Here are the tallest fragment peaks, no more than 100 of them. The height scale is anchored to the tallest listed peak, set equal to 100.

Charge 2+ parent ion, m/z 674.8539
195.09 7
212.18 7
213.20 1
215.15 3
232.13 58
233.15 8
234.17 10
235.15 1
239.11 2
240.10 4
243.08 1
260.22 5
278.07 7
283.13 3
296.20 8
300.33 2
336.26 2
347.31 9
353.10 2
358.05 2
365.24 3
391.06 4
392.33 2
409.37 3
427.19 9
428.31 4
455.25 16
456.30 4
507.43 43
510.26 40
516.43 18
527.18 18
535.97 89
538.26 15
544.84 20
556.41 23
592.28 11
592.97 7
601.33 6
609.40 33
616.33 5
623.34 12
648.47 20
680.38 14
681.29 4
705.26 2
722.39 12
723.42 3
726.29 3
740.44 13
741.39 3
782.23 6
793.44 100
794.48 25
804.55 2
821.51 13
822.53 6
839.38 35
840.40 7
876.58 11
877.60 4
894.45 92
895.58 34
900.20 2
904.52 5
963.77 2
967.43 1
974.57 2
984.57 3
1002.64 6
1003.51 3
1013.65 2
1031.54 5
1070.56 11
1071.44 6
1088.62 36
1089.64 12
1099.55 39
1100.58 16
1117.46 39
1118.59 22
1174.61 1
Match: FIGHTIAVYDGR
Chance of being right: 0.99
Chemical formula: C62H93N17O17; Monoisotopic mass: 1347.6935 Da; Error: -0.2 ppm; Matched intensity: 83%; Backbone bonds with an ion: 11 of 11; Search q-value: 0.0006; From protein: Small ribosomal subunit protein uS19 (rpsS, P21476); Position in protein: 44-55; Measured neutral mass: 1347.693 Da; Cleavage: one end was not made by the enzyme
Peak assignments: 215.15: y2-NH3, 232.13: y2, 300.33: b3-H2O, 347.31: y3, 427.19: a4, 455.25: b4, 456.30: b4 13C, 507.43: y9-H2O++, 510.26: y4, 516.43: y9++, 535.97: y10-H2O++, 538.26: b5-H2O, 544.84: y10++, 556.41: b5, 592.28: y5-NH3, 601.33: y11++, 609.40: y5, 680.38: y6, 681.29: y6 13C, 722.39: b7-H2O, 723.42: b7-H2O 13C, 740.44: b7, 741.39: b7 13C, 793.44: y7, 794.48: y7 13C, 821.51: b8-H2O, 822.53: b8-H2O 13C, 839.38: b8, 840.40: b8 13C, 894.45: y8, 895.58: y8 13C, 984.57: b9-H2O, 1002.64: b9, 1003.51: b9 13C, 1031.54: y9, 1070.56: y10-H2O, 1088.62: y10, 1089.64: y10 13C, 1099.55: b10-H2O, 1100.58: b10-H2O 13C, 1117.46: b10, 1118.59: b10 13C, 1174.61: b11

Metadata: The biological material was derived from Bacillus subtilis subsp. subtilis str. 168. The study looks for new ribosome rescue factors in Bacillus subtilis and identifies YlmH as a ribosome-associated quality control factor. Proteomics of anti-FLAG pull-downs (YlmH-FLAG, other tagged proteins and an untagged control) confirmed that YlmH co-purifies with 50S ribosomal subunit proteins. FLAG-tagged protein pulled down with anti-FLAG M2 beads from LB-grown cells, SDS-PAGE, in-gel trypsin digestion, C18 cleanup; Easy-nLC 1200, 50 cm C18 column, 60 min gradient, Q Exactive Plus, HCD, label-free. The sample: strain: 168; material: cells; medium: LB; extract: anti-FLAG affinity pull-down, in-gel tryptic digest. Digestion: trypsin. Tandem mass spectra were obtained on Q Exactive Plus. Fragment masses are of low resolution, good to about 0.5 m/z.